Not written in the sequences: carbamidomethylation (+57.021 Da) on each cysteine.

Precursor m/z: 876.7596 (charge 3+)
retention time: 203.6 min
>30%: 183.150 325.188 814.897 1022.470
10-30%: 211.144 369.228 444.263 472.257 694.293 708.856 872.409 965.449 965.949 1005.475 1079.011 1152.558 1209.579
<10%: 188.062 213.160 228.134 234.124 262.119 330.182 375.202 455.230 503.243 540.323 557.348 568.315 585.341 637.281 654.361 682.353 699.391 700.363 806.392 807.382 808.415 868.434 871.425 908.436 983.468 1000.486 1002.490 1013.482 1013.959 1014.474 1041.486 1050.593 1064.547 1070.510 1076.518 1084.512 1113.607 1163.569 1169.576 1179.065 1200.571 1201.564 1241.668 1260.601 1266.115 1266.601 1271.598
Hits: {"PLNFLNWDPDRPSAPTIGGSSCAR": "almost certain"}
PTMs: only the fixed ones | Theoretical neutral mass: 2627.2551 Da | Precursor error: +0.7 ppm | Matched intensity: 85% | Cleavages seen: 16 of 23 | From protein: Lymphocyte antigen 75 (LY75, O60449) | Stretches of unproven order: P9-D10, P12-S13, G19-R24
Fragment ions: {"637.281": "y6", "694.293": "y7", "807.382": "y8", "908.436": "y9", "1005.475": "y10", "503.243": "y10++", "1076.518": "y11", "1260.601": "y13", "708.856": "y14++", "814.897": "y16++", "872.409": "y17++", "965.449": "y18++", "1022.470": "y19++", "1079.011": "y20++", "1152.558": "y21++", "1209.579": "y22++", "1266.115": "y23++", "211.144": "b2", "325.188": "b3", "472.257": "b4", "585.341": "b5", "699.391": "b6", "1000.486": "b8", "806.392": "y16-NH3++", "1013.959": "y19-NH3++", "1070.510": "y20-NH3++", "1200.571": "y22-H2O++", "455.230": "b4-NH3", "568.315": "b5-NH3", "682.353": "b6-NH3", "868.434": "b7-NH3", "983.468": "b8-NH3", "183.150": "a2", "444.263": "a4", "557.348": "a5", "228.134": "internal LN", "234.124": "internal NF-CO", "262.119": "internal NF", "375.202": "internal LNF", "965.949": "y18++ 13C"}

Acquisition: In terms of species, the sample is from Homo sapiens. Sample conditions: material: high-grade serous ovarian tumour tissue; clinical group: high-grade serous ovarian cancer. Proteins were cut into peptides with trypsin. The peptide ions were fragmented by HCD.